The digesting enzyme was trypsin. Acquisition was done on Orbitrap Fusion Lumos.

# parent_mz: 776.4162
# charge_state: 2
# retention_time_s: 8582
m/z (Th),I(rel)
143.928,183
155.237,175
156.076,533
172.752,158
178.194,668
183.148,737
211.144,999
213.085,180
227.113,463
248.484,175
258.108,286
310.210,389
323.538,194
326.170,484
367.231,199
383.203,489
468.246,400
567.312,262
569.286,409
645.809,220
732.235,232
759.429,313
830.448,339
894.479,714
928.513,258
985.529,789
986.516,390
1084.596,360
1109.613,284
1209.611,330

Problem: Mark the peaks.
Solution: y9 985.53; y1 156.08; y4 383.20; int(DPL) 326.17; y2 227.11; y5 569.29; b5 468.25; y10 1084.60; b3 258.11; b6 567.31; y8 928.51; int(PLVG) 367.23

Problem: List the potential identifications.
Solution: AADPLVGVFLWGVAH
Match probability: 99%